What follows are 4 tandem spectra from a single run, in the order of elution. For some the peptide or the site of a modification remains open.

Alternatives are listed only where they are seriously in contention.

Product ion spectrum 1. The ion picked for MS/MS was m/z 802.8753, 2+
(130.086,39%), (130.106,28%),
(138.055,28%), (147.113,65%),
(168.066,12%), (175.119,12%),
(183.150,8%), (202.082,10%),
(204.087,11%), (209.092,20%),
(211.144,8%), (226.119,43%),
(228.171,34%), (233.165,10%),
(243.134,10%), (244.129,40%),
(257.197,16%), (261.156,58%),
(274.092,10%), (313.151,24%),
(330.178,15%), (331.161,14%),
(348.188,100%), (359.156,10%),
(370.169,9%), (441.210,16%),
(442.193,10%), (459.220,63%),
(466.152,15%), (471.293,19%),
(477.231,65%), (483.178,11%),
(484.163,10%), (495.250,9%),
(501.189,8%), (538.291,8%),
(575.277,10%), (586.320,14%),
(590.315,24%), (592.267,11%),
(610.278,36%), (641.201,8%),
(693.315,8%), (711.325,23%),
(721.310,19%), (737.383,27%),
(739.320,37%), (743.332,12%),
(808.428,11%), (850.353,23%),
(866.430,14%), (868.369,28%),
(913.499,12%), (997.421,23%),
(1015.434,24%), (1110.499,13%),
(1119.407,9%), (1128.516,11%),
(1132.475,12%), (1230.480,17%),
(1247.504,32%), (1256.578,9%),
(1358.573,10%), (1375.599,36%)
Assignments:
- 130.086: y1-NH3
- 147.113: y1
- 202.082: internal SN
- 211.144: b2-NH3
- 228.171: b2
- 243.134: internal IE
- 244.129: y2-NH3
- 257.197: internal KK
- 261.156: y2
- 330.178: y3-H2O
- 331.161: y3-NH3
- 348.188: y3
- 459.220: y4-H2O
- 477.231: y4
- 495.250: b4
- 590.315: y5
- 592.267: b5-H2O
- 610.278: b5
- 711.325: a6
- 721.310: b6-H2O
- 737.383: y6
- 739.320: b6
- 850.353: b7-H2O
- 866.430: y7
- 868.369: b7
- 997.421: b8-H2O
- 1015.434: b8
- 1110.499: y9
- 1128.516: b9
Interpretation: VKKDDEEFIESNK plus an aluminium ion in place of three protons (+23.958 Da), site not determined - probable, 90%

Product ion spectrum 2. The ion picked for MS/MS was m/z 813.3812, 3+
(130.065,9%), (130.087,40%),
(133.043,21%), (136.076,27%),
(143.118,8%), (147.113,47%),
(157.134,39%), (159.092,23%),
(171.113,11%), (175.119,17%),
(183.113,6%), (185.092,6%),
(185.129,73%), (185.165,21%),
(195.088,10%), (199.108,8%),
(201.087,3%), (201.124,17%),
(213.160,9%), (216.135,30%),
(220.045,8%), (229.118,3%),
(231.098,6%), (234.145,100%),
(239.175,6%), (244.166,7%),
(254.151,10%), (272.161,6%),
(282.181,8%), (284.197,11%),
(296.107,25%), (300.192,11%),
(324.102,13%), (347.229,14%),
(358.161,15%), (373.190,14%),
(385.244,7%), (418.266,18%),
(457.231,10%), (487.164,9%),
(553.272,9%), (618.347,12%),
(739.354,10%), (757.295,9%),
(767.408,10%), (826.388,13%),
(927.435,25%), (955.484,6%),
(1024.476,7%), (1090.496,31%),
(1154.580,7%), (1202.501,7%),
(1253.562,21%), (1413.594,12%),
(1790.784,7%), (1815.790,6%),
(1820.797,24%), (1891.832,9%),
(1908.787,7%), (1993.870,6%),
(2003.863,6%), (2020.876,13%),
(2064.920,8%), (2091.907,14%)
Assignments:
- 130.087: y1-NH3
- 133.043: C(cam) immonium
- 143.118: internal AV-CO
- 147.113: y1
- 157.134: a2
- 159.092: W immonium
- 171.113: internal AV
- 185.092: internal SP
- 185.129: b2
- 185.165: internal LV-CO
- 195.088: internal HG
- 201.087: internal AE
- 201.124: y4-NH3^2
- 213.160: internal LV
- 216.135: y2-H2O
- 234.145: y2
- 254.151: internal AVT-H2O
- 272.161: internal AVT
- 284.197: b3
- 347.229: y3
- 373.190: internal C(+57.02)LV
- 385.244: b4
- 418.266: y4
- 618.347: y6
- 767.408: b8
- 1202.501: y11
- 1815.790: y17
- 1820.797: b17
- 1891.832: b18
- 2020.876: b19
- 2091.907: b20
Interpretation: LAVTTHGSPC(+57.02)LVWASSDAEALSK, carrying a calcium ion in place of two protons (+37.947 Da) at an undetermined site - probable, 90%

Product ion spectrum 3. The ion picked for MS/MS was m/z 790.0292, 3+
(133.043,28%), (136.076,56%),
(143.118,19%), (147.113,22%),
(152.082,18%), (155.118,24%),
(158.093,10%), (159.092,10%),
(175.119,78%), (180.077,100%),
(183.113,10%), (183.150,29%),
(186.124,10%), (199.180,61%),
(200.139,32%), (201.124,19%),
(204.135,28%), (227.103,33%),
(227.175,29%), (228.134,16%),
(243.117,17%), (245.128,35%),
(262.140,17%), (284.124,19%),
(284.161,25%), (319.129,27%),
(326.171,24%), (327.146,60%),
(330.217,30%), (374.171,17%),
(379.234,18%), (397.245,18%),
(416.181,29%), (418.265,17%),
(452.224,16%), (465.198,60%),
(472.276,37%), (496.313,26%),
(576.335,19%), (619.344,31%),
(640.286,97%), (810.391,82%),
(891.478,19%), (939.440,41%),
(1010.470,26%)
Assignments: no assignments
Interpretation: no reliable match

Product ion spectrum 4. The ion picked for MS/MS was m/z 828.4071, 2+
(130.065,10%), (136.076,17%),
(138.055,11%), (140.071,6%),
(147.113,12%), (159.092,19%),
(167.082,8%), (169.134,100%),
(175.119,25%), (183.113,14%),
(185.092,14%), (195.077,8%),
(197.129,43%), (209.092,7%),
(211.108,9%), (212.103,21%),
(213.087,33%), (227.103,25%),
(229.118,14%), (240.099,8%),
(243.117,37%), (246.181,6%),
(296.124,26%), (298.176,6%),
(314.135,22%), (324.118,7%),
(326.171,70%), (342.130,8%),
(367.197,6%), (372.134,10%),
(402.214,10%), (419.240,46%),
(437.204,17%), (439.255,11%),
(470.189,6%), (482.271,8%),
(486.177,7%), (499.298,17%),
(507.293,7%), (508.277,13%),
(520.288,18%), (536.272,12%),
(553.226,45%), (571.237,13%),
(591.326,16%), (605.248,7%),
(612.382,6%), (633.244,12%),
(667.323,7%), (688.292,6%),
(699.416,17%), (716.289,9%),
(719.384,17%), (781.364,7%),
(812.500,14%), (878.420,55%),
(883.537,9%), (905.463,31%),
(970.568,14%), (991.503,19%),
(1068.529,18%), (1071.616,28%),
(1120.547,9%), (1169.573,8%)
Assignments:
- 147.113: y1
- 211.108: b2-H2O
- 229.118: b2
- 246.181: y2
- 437.204: b4
- 507.293: y4
- 508.277: a5
- 536.272: b5
- 667.323: y5
- 781.364: y6
- 878.420: y7
- 991.503: y8
- 1120.547: y9
Interpretation: EVE(-18.01)PVELPNC(+57.02)NFVK - favoured, 65% / EVEPVE(-18.01)LPNC(+57.02)NFVK - outside chance, 15%

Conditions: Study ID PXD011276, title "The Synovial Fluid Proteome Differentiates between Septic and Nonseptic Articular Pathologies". The sample was obtained from Equus caballus. Conditions of this sample: material: synovial fluid; health: osteoarthritis; extract: ProteoMiner low-abundance protein enrichment, on-bead tryptic digest. Protease for the digest: trypsin. Acquisition was done on Q Exactive.